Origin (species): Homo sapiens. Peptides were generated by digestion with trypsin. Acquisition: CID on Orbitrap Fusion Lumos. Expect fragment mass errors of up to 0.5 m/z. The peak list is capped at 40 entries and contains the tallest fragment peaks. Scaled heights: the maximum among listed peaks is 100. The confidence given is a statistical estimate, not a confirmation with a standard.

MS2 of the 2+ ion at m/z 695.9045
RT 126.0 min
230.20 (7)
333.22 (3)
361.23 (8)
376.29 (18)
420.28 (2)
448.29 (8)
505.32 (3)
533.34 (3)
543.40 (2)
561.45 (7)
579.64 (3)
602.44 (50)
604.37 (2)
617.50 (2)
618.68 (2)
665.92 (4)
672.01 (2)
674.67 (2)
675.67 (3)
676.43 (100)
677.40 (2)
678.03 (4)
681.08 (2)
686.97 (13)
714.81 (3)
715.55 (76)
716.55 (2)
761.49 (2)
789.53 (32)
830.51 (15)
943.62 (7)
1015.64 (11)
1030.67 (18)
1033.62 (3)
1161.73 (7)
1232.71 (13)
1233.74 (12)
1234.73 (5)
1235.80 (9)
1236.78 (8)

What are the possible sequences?
  (tmt)-MSLDLPEK(tmt) [99%]

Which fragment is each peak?
* 333.22 = a1
* 361.23 = b1
* 376.29 = y1
* 420.28 = a2
* 448.29 = b2
* 505.32 = y2
* 533.34 = a3
* 543.40 = b3-18
* 561.45 = b3
* 602.44 = y3
* 676.43 = b4
* 677.40 = b4 isotope
* 686.97 = prec-18^2
* 715.55 = y4
* 716.55 = y4 isotope
* 789.53 = b5
* 830.51 = y5
* 943.62 = y6
* 1015.64 = b7
* 1030.67 = y7

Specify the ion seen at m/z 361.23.
Ion: b1. m/z: 361.23. Corresponds to the first residue (M), charge 1+.

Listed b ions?
b1, b2, b3, b4, b5 and b7.

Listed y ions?
y1, y2, y3, y4, y5, y6 and y7.

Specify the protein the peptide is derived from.
Tyrosine-protein phosphatase non-receptor type 22 (PTPN22, Q9Y2R2), residues 549 to 556.